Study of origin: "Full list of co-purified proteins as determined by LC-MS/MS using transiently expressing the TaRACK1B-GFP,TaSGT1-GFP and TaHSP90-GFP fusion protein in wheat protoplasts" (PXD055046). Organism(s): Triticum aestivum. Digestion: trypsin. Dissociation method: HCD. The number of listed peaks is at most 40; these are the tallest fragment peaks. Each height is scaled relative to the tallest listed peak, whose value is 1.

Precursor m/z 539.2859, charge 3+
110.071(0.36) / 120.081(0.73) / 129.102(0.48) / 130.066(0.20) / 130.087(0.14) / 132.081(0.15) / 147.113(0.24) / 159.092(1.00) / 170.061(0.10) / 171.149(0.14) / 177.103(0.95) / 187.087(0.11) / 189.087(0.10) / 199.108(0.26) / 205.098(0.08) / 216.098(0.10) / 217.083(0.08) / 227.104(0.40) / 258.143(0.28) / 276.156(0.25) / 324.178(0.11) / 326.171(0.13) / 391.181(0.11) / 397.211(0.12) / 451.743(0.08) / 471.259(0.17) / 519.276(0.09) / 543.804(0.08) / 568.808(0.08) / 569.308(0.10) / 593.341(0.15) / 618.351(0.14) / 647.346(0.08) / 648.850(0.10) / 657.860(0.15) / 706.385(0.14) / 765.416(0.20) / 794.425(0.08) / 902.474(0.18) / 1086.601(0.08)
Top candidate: GFPEVALHFVKDEK
Reliability: 99%
Chemical formula: C76H114N18O21
Calculated monoisotopic mass: 1614.8406 Da
Cleavages seen: 11 of 13
Fragment matches:
147.113 y1
276.156 y2
391.181 y3
519.276 y4
618.351 y5
765.416 y6
902.474 y7
451.743 y7 2+
1086.601 y9
543.804 y9 2+
593.341 y10 2+
657.860 y11 2+
706.385 y12 2+
471.259 y12 3+
205.098 b2
129.102 y1-H2O
130.087 y1-NH3
258.143 y2-H2O
648.850 y11-H2O 2+
187.087 b2-H2O
177.103 a2
199.108 int PE-CO
227.104 int PE
326.171 int PEV
397.211 int PEVA
110.071 H immonium
120.081 F immonium